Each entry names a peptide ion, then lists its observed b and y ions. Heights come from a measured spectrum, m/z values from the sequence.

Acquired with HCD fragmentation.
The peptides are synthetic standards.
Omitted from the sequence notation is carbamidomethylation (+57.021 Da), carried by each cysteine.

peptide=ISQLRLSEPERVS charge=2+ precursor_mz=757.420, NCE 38
106.05  2 y1
201.12  12 b2
205.12  6 y2
329.18  20 b3
361.22  35 y3
442.27  5 b4
490.26  2 y4
512.79  2 b9²⁺
536.79  6 y9²⁺
587.31  98 y5
593.33  9 y10²⁺
598.37  23 b5
655.36  100 b11²⁺
657.36  7 y11²⁺
700.88  8 y12²⁺
704.90  13 b12²⁺
711.45  5 b6
716.36  13 y6
798.48  10 b7
803.39  40 y7
916.47  41 y8
927.53  90 b8
1024.58  2 b9
1072.57  2 y9
1153.62  25 b10

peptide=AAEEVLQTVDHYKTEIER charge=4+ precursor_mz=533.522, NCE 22
143.08  36 b2
175.12  4 y1
272.12  8 b3
401.17  7 b4
464.24  8 y11³⁺
500.24  6 b5
506.92  13 y12³⁺
529.27  23 b14³⁺
538.28  1 y8²⁺
544.62  37 y13³⁺
577.64  30 y14³⁺
595.79  6 y9²⁺
613.32  4 b6
620.65  45 y15³⁺
645.33  7 y10²⁺
647.34  2 y5
663.67  100 y16³⁺
687.35  29 y17³⁺
695.85  18 y11²⁺
759.88  11 y12²⁺
816.42  10 y13²⁺
865.96  2 y14²⁺

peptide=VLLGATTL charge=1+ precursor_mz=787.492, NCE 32
132.10  2 y1
213.16  100 b2
233.15  39 y2
326.24  18 b3
334.20  21 y3
383.27  27 b4
405.23  4 y4
454.30  33 b5
462.26  7 y5
555.35  14 b6
575.34  27 y6
656.40  5 b7
688.42  7 y7

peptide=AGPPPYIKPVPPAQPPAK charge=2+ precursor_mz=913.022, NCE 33
147.11  3 y1
218.15  6 y2
226.12  12 b3
315.20  16 y3
323.17  6 b4
412.26  100 y4
540.31  3 y5
583.29  6 b6
643.37  2 b13²⁺
696.37  25 b7
708.40  3 y7
800.47  17 y15²⁺
805.46  42 y8
824.47  3 b8
848.99  17 y16²⁺
904.53  2 y9
1001.58  27 y10
1020.59  18 b10
1129.67  16 y11
1285.73  14 b13
1413.79  17 b14
1502.87  3 y14
1599.93  6 y15

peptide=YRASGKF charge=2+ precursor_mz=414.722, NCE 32
166.09  62 y1
294.18  5 y2
320.17  17 b2
332.18  9 b6²⁺
391.21  4 b3
478.24  16 b4
535.26  100 b5
663.36  68 b6
665.37  3 y6

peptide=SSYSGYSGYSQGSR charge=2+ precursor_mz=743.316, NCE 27
175.07  8 b2
175.12  3 y1
262.15  3 y2
319.17  13 y3
338.13  10 b3
421.19  1 y8²⁺
425.17  13 b4
447.23  7 y4
482.19  6 b5
502.73  2 y9²⁺
531.24  1 y10²⁺
534.26  29 y5
574.75  4 y11²⁺
645.25  5 b6
656.28  18 y12²⁺
697.33  14 y6
732.28  3 b7
754.35  54 y7
789.30  1 b8
841.38  100 y8
952.37  2 b9
1004.44  32 y9
1061.46  63 y10
1148.50  61 y11
1311.56  6 y12

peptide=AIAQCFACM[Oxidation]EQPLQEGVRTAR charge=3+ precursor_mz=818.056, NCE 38
175.12  62 y1
185.13  100 b2
246.16  14 y2
256.17  21 b3
330.20  11 y6²⁺
347.20  20 y3
384.22  7 b4
394.72  5 y7²⁺
458.75  7 y8²⁺
503.30  10 y4
515.29  6 y9²⁺
563.82  64 y10²⁺
627.85  42 y11²⁺
659.39  23 y6
692.37  26 y12²⁺
765.89  4 y13²⁺
788.44  6 y7
845.90  8 y14²⁺
881.42  16 y15²⁺
916.50  5 y8
954.96  8 y16²⁺
1034.97  7 y17²⁺
1126.63  18 y10

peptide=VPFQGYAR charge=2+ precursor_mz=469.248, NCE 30
175.12  5 y1
197.13  12 b2
246.16  2 y2
297.65  1 y5²⁺
344.20  2 b3
371.19  4 y6²⁺
409.22  3 y3
419.71  100 y7²⁺
466.24  38 y4
472.26  1 b4
594.30  55 y5
741.37  67 y6
838.42  23 y7

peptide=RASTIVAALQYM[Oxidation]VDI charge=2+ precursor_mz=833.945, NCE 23
247.13  8 y2
346.20  18 y3
442.27  12 b9²⁺
493.23  22 y4
506.30  8 b10²⁺
529.31  22 b5
587.83  45 b11²⁺
628.38  55 b6
656.30  32 y5
661.35  100 b12²⁺
699.41  40 b7
710.88  48 b13²⁺
768.40  62 b14²⁺
770.45  62 b8
784.35  30 y6
883.54  77 b9
897.44  25 y7
968.48  15 y8
1011.59  88 b10
1039.51  18 y9
1174.66  30 b11
1321.69  22 b12

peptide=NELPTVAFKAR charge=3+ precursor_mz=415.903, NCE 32
175.12  19 y1
244.09  27 b2
246.16  10 y2
261.16  5 y4²⁺
296.68  7 y5²⁺
346.22  13 y6²⁺
357.18  10 b3
374.25  18 y3
396.74  15 y7²⁺
445.27  100 y8²⁺
501.81  4 y9²⁺
521.32  36 y4
592.36  68 y5
691.42  52 y6
792.47  46 y7
889.53  10 y8

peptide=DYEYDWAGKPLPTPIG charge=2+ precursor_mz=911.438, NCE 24
189.12  2 y2
279.10  31 b2
286.18  100 y3
387.22  4 y4
408.14  57 b3
484.28  41 y5
568.83  1 y11²⁺
571.20  13 b4
597.36  1 y6
669.80  1 b11²⁺
686.23  19 b5
694.41  31 y7
707.87  3 y13²⁺
768.85  2 b13²⁺
772.39  2 y14²⁺
817.38  2 b14²⁺
822.51  12 y8
872.31  24 b6
873.92  4 b15²⁺
879.53  70 y9
943.35  30 b7
950.57  51 y10
1000.37  7 b8
1128.46  5 b9
1136.65  30 y11
1251.67  26 y12
1338.60  28 b11
1414.74  16 y13
1536.70  26 b13
1543.78  2 y14

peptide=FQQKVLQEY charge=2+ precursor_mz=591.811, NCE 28
182.08  78 y1
276.13  100 b2
311.12  21 y2
316.18  1 b5²⁺
372.72  3 b6²⁺
404.19  21 b3
436.75  14 b7²⁺
439.18  15 y3
501.27  21 b8²⁺
518.28  9 y8²⁺
532.29  13 b4
552.27  8 y4
631.36  37 b5
651.33  5 y5
744.44  47 b6
779.43  30 y6
872.50  52 b7
907.49  87 y7
1001.54  29 b8
1035.55  5 y8

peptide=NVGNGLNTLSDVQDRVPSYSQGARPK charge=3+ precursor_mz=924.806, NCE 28
214.12  50 b2
271.14  13 b3
385.18  6 b4
545.79  8 y10²⁺
673.37  17 y12²⁺
794.91  19 y14²⁺
844.45  33 y15²⁺
890.45  8 b17²⁺
901.96  19 y16²⁺
945.48  58 y17²⁺
993.51  8 y9
1002.02  42 y18²⁺
1052.54  38 y19²⁺
1090.56  17 y10
1109.56  90 y20²⁺
1166.11  25 y21²⁺
1194.62  50 y22²⁺
1251.64  23 y23²⁺
1280.15  100 y24²⁺

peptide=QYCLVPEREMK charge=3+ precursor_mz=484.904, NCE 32
147.11  11 y1
278.15  13 y2
282.15  2 y4²⁺
292.13  5 b2
395.20  85 y6²⁺
444.73  21 y7²⁺
452.16  4 b3
501.28  5 y8²⁺
563.30  5 y4
581.29  13 y9²⁺
653.80  3 b10²⁺
662.82  2 y10²⁺
692.34  8 y5
789.39  100 y6
888.46  11 y7
1001.54  3 y8